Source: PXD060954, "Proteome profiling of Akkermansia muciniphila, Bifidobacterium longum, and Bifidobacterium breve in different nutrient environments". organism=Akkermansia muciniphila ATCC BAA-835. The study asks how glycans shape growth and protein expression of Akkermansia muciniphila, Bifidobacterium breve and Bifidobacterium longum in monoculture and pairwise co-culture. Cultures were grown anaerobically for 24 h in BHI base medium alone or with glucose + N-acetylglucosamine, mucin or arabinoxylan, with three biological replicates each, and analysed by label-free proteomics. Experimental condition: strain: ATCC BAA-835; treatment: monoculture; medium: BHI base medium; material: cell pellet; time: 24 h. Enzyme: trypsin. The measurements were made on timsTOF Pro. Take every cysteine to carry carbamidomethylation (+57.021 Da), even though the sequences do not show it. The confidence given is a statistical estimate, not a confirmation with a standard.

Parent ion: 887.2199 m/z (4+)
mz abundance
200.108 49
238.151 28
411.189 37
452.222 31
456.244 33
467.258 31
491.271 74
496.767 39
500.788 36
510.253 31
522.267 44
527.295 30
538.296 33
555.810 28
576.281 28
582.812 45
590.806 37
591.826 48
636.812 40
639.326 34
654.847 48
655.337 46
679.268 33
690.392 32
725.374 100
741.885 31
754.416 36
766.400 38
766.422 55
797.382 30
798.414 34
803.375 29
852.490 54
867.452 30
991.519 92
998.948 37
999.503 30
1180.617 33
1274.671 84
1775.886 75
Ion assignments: y11 991.519, y14 +PSV 1274.671, b5 456.244, b7 +QA 655.337, y16-H2O++ 741.885, int(PEPS) 411.189, int(PAAVQ) 467.258, int(PEPSV) 510.253
ID: ALAEAQAAALAQAAGVAPAAVQTPEPSVPEPAPAGGAPK, probability 60%
Observed mass: 3544.850 Da